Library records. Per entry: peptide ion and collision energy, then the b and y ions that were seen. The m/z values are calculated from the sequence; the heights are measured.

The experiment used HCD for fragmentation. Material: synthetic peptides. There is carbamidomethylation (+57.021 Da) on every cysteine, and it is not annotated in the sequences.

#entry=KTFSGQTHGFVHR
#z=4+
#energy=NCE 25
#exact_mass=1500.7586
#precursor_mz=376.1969
156.593[4.81] "y2^2+"
175.119[11.25] "y1"
206.127[2.24] "y3^2+"
251.470[6.12] "y6^3+"
285.152[5.45] "y7^3+"
308.172[4.99] "y5^2+"
312.178[13.59] "y2"
346.846[4.24] "y9^3+"
375.856[3.00] "y10^3+"
376.701[65.23] "y6^2+"
411.246[5.38] "y3"
424.879[12.13] "y11^3+"
427.225[25.49] "y7^2+"
444.222[2.89] "b8^2+"
458.562[6.07] "y12^3+"
472.733[3.52] "b9^2+"
491.254[7.94] "y8^2+"
519.765[33.50] "y9^2+"
521.272[6.85] "b5"
546.267[8.73] "b10^2+"
558.315[3.00] "y4"
563.281[100.00] "y10^2+"
615.336[18.73] "y5"
636.815[16.14] "y11^2+"
649.330[2.65] "b6"
752.395[5.46] "y6"
//

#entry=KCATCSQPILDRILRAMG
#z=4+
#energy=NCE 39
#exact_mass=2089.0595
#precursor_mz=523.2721
207.080[1.75] "y2"
289.133[2.07] "b2"
311.128[1.41] "b5^2+"
360.170[3.34] "b3"
408.747[14.90] "y7^2+"
418.917[4.87] "y11^3+"
461.218[6.21] "b4"
466.261[3.24] "y8^2+"
522.803[20.02] "y9^2+"
547.302[3.37] "y5"
579.345[12.99] "y10^2+"
621.248[7.20] "b5"
627.871[100.00] "y11^2+"
660.386[3.78] "y6"
691.900[3.11] "y12^2+"
708.280[2.92] "b6"
735.417[4.36] "y13^2+"
//

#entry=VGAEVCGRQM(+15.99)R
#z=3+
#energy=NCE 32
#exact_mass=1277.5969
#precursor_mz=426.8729
157.097[22.55] "b2"
175.119[13.88] "y1"
228.134[3.52] "b3"
332.171[1.41] "y5^2+"
357.177[3.22] "b4"
412.187[3.94] "y6^2+"
461.721[19.21] "y7^2+"
526.242[11.90] "y8^2+"
552.750[1.06] "b10^2+"
561.761[23.03] "y9^2+"
590.271[100.00] "y10^2+"
//